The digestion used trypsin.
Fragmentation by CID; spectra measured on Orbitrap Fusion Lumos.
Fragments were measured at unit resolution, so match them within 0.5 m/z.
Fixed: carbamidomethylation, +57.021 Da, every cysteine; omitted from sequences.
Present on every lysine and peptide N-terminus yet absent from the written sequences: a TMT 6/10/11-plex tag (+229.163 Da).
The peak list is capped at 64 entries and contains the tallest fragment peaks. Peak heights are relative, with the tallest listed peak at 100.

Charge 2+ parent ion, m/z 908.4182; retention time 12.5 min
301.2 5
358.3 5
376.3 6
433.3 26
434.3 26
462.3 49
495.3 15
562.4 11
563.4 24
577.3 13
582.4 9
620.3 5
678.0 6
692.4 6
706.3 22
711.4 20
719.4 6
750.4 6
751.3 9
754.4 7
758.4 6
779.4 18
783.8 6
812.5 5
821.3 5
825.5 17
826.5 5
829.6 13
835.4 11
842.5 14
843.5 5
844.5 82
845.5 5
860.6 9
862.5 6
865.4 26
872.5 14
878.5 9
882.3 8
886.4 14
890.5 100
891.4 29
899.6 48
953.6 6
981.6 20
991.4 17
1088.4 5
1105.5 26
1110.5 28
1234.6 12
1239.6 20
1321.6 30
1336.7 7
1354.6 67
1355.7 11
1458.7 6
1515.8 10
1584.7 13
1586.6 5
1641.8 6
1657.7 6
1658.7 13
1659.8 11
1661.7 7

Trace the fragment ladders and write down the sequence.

Precursor at m/z 908.4182 and 2+, hence neutral mass 1814.822 Da.

y series read C-terminus first; origin at water plus a proton (19.018):
y ion 462.3: +443.3 = an unassigned stretch
y ion 577.3: +115.0 = D
y ion 706.3: +129.0 = E
y ion 835.4: +129.1 = E
y ion 991.4: +156.0 = a gap (could be R, or G + V, in either order)
y ion 1105.5: +114.1 = N
y ion 1234.6: +129.1 = E
y ion 1321.6: +87.0 = S
y ion 1458.7: +137.1 = H
y ion 1515.8: +57.1 = G
Last y ion to whole peptide (MH+): 300.0 = A with the terminal +229.16

From the N-terminus, the b series, with one proton (1.007) as its origin:
b1 301.2: +300.2 = A with the terminal +229.16
b2 358.3: +57.1 = G
b3 495.3: +137.0 = H
b4 582.4: +87.1 = S
b5 711.4: +129.0 = E
b6 825.5: +114.1 = N
b7 882.3: +56.8 = G
b8 981.6: +99.3 = V
b9 1110.5: +128.9 = E
b10 1239.6: +129.1 = E
b11 1354.6: +115.0 = D
b13 1584.7: +230.1 = a gap (could be D + D, or E + T, or M + V, in either order)
b14 1641.8: +57.1 = G
MH+ less water exceeds the last b ion by 156.0, corresponding to R

Reading, N- to C-terminus: AGHSENGVEED{230.1}GR (unresolved stretches are given as masses).

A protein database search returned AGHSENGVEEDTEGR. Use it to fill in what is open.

TE accounts for the 230.1 gap (calc. 230.090).
Its calculated mass is 1814.823 Da, and the precursor gives 1814.822.

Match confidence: 0.99
Ions assigned:
  462.3 y4
  577.3 y5
  706.3 y6
  835.4 y7
  991.4 y9
  1105.5 y10
  1234.6 y11
  1321.6 y12
  1458.7 y13
  1515.8 y14
  758.4 y14++
  301.2 b1
  358.3 b2
  495.3 b3
  582.4 b4
  711.4 b5
  825.5 b6
  882.3 b7
  981.6 b8
  1110.5 b9
  1239.6 b10
  620.3 b10++
  1354.6 b11
  678.0 b11++
  1584.7 b13
  1641.8 b14
  1088.4 y10-NH3
  865.4 b7-NH3
  1336.7 b11-H2O
  953.6 a8
  899.6 p-H2O++
  826.5 b6 isotope
  1355.7 b11 isotope